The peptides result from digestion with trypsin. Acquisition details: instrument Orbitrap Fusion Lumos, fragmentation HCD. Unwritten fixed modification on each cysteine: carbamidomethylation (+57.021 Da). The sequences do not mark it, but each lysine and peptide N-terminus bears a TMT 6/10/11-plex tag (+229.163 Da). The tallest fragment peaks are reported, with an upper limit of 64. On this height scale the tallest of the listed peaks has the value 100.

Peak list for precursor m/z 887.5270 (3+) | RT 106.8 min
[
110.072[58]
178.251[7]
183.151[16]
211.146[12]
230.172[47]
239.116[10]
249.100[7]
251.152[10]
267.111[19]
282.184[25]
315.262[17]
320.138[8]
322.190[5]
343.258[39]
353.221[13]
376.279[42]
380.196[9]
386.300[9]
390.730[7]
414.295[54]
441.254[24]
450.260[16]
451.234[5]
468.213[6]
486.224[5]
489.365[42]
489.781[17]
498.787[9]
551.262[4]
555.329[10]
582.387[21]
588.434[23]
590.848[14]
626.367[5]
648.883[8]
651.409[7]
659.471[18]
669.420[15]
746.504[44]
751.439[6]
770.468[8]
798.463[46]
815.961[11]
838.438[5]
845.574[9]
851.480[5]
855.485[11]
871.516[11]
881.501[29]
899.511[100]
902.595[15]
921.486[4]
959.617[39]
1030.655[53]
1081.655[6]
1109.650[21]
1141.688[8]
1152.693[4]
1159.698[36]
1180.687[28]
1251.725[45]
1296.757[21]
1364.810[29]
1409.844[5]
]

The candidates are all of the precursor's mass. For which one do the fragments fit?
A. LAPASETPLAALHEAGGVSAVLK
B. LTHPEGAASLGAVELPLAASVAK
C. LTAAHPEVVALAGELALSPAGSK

Pick A, LAPASETPLAALHEAGGVSAVLK. Compare the matched b and y ions: 26 for A, 2 for B and 3 for C.

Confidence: near certain
Fragment assignments: 899.51 b_7, 110.07 immonium H, 414.30 b_2, 1030.66 y_9, 230.17 tag ion, 798.46 b_6, 1251.73 b_11, 746.50 y_5, 376.28 y_1, 489.37 y_2, 959.62 y_8, 343.26 b_1, 1159.70 y_10, 1364.81 b_12, 881.50 b_7-H2O, 1180.69 b_10, 282.18 internal PLA, 588.43 y_3, 582.39 b_4, 1296.76 y_11, 1109.65 b_9, 267.11 internal HE, 659.47 y_4, 315.26 a_1, 183.15 internal PL-CO, 669.42 b_5, 902.60 y_7, 353.22 internal PLAA, 211.15 internal PL, 815.96 b_14 2+, 871.52 a_7, 239.12 internal HE-CO, 251.15 internal LH, 380.20 internal LHE, 845.57 y_6, 386.30 a_2, 648.88 y_11 2+, 770.47 a_6, 1141.69 y_10-H2O, 249.10 internal HE-H2O, 651.41 b_5-H2O, 1081.66 a_9, 751.44 b_13 2+, 322.19 internal ALH, 486.22 internal PASET, 1409.84 y_12, 851.48 b_15 2+, 451.23 internal ALHE, 1152.69 a_10